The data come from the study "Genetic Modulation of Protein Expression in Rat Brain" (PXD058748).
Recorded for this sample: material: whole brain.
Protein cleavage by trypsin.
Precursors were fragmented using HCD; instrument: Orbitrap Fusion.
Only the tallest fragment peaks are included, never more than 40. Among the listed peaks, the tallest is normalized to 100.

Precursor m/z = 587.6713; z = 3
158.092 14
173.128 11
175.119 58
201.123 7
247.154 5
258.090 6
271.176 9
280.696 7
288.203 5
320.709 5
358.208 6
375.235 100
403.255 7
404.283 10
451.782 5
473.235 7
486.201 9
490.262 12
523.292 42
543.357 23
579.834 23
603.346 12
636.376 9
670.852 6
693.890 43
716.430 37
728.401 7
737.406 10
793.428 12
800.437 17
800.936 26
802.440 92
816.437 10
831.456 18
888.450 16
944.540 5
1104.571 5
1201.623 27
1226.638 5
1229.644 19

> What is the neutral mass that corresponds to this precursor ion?
Evaluating 3 × (m/z − 1.00728) gives 1759.992 Da.

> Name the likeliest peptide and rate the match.
[TMTpro]-VRPC[Carbamidomethyl]IDLIDSLR
Match probability: 99%

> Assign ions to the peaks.
158.092 y1-NH3+, 173.128 int(SL-CO), 175.119 y1+, 201.123 int(SL), 258.090 int(PC[Carbamidomethyl]), 271.176 y2-NH3+, 280.696 b2++, 288.203 y2+, 320.709 b3-NH3++, 358.208 y3-NH3+, 375.235 y3+, 404.283 b1+, 473.235 y4-NH3+, 486.201 int(PC[Carbamidomethyl]ID), 490.262 y4+, 523.292 b6++, 543.357 b2-NH3+, 579.834 b7++, 603.346 y5+, 636.376 b8++, 670.852 y11-NH3++, 693.890 b9++, 716.430 y6+, 728.401 b10-H2O++, 737.406 b10++, 800.437 b4-NH3+, 831.456 y7+, 944.540 y8+, 1104.571 y9+, 1201.623 y10+

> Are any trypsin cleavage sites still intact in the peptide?
No missed cleavages.

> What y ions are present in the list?
y1, y2, y3, y4, y5, y6, y7, y8, y9 and y10.